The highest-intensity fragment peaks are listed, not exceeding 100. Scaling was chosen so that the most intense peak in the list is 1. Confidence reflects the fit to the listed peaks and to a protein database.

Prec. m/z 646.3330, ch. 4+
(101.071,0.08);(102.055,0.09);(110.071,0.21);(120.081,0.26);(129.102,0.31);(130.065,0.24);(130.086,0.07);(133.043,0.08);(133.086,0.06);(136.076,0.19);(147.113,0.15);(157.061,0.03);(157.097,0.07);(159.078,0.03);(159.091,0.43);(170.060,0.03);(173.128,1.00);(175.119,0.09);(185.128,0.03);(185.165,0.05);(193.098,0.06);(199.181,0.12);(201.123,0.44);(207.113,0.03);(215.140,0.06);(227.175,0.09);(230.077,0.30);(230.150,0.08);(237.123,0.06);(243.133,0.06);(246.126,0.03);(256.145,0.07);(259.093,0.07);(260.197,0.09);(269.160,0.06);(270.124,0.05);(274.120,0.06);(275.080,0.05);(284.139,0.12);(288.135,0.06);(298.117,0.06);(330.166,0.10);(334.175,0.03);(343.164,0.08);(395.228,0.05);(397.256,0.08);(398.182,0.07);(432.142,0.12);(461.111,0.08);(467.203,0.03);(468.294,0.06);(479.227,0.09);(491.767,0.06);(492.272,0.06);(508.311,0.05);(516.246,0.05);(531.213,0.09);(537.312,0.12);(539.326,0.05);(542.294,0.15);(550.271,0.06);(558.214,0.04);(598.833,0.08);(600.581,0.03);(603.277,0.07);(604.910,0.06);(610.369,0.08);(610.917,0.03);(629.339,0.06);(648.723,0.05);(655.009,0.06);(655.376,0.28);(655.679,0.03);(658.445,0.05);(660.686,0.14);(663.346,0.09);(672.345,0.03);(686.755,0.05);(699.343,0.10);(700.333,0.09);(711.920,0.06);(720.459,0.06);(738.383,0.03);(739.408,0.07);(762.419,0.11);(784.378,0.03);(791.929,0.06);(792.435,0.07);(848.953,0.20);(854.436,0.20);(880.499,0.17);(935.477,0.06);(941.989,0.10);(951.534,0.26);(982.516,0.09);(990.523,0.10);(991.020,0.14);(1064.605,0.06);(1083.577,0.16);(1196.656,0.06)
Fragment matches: y1 +K 147.113; y2 +L 260.197; y3 +H 397.256; y4 +A 468.294; y5 +A 539.326; y6 +A 610.369; y7 +E 739.408; y8 +D 854.436; y9 +K 982.516; y9²⁺ 491.767; y10 +T 1083.577; y10²⁺ 542.294; y11 +L 1196.656; y11²⁺ 598.833; y12²⁺ +L 655.376; y13²⁺ +I 711.920; y14²⁺ +C[Carbamidomethyl] 791.929; y15²⁺ +N 848.953; y16²⁺ +W 941.989; y17²⁺ +P 990.523; y17³⁺ 660.686; b2 +SL 201.123; b3 +E 330.166; b4 +W 516.246; b5 +S 603.277; b6 +P 700.333; y1-H2O 129.102; y1-NH3 130.086; a2 173.128; internal IL-CO 199.181; internal LT 215.140; internal IL 227.175; internal TK 230.150; internal LE 243.133; internal PW-CO 256.145; internal WS 274.120; internal NC[Carbamidomethyl] 275.080; internal PW 284.139; internal EAAA 343.164; internal PWN 398.182; internal PWNC[Carbamidomethyl] 558.214; internal PWNC[Carbamidomethyl]IL 784.378; imm(E) 102.055; imm(H) 110.071; imm(C(cam)) 133.043; imm(W) 159.091; y9²⁺ 13C 492.272; y14²⁺ 13C 792.435; y17²⁺ 13C 991.020
Best candidate: SLEWSPWNC[Carbamidomethyl]ILLTKDEAAAHLK - 99%
Modified residues: carbamidomethylation on C9
Molecular formula: C117H180N30O34S
Monoisotopic mass: 2581.2999 Da
Cleavages seen: 20 of 21
Source protein: IQ motif and ubiquitin-like domain-containing protein (IQUB, Q8NA54)
Residues: 704-725
Protein's organism: Homo sapiens
Stretches of unproven order: S1-L2

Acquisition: organism=Homo sapiens. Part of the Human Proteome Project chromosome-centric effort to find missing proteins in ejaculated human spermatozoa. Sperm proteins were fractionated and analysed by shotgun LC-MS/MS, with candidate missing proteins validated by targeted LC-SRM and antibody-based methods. The sample: material: ejaculated spermatozoa. Digestion was done with trypsin. Tandem mass spectra were obtained by HCD.